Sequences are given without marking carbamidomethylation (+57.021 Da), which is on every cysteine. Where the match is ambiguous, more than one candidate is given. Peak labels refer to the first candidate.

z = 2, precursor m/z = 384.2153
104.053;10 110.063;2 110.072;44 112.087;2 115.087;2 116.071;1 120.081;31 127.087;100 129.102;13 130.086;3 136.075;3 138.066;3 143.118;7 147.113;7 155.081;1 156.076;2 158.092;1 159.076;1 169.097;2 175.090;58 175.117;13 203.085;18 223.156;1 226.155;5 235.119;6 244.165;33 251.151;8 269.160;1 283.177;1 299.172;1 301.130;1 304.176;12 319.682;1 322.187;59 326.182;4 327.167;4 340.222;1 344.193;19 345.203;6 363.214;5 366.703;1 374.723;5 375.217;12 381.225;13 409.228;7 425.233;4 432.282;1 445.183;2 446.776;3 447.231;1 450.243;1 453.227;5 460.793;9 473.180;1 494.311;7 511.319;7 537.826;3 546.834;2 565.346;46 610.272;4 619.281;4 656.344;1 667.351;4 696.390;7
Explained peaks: 147.11 (y1 +K), 244.17 (y2 +P), 381.23 (y3 +H), 494.31 (y4 +L), 565.35 (y5 +A), 283.18 (y5++), 696.39 (y6 +M), 203.09 (b2 +AM), 129.10 (y1-H2O), 130.09 (y1-NH3), 226.16 (y2-H2O), 363.21 (y3-H2O), 175.09 (a2), 322.19 (internal-ALH), 453.23 (internal-MALH), 104.05 (imm(M)), 110.07 (imm(H))
Potential peptides:
* AMALHPK [0.99]
Modified residues: none
Calculated monoisotopic mass: 766.4160 Da
Precursor error: +0.1 ppm
Explained intensity: 52%
Neutral mass: 766.416 Da

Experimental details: The digest was prepared with trypsin. What were the spectra measured on? Q Exactive.